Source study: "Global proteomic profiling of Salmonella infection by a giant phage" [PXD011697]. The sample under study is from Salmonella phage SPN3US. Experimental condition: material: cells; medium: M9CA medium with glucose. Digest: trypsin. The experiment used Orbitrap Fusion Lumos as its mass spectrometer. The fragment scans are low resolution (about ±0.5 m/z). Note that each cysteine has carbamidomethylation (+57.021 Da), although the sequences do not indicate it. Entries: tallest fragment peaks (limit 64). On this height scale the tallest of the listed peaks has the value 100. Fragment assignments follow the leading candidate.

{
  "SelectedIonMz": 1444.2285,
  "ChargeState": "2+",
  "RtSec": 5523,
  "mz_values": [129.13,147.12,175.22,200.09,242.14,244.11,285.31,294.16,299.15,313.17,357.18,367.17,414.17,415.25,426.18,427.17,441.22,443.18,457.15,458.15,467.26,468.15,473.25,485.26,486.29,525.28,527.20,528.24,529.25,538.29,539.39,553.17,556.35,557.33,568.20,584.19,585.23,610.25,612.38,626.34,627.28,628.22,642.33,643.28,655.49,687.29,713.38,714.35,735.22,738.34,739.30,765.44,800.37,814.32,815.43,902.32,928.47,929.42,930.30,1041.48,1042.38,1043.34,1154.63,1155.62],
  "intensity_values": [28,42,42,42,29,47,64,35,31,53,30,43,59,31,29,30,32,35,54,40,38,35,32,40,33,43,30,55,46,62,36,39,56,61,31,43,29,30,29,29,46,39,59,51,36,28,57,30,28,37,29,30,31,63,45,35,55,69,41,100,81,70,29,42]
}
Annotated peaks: 129.13 -> y1-H2O+, 147.12 -> y1+, 200.09 -> b3+, 294.16 -> y2+, 313.17 -> b4+, 441.22 -> b5+, 457.15 -> y3+, 528.24 -> y4+, 538.29 -> b6-H2O+, 556.35 -> b6+, 642.33 -> y5+, 713.38 -> y6+, 714.35 -> y6+ iso1, 738.34 -> b8-H2O+, 814.32 -> y7+, 928.47 -> y8+, 1041.48 -> y9+, 1042.38 -> y9+ iso1, 1154.63 -> y10+
Best hit: AAGIQDVTYQTDQQTLILNTANAYFK
How sure: 99%
Formula: C128H199N33O43 | Calculated monoisotopic mass: 2886.4400 Da | Precursor error: +0.9 ppm | Share of listed intensity explained: 36% | Order taken from the database: A1-G3, V7-L16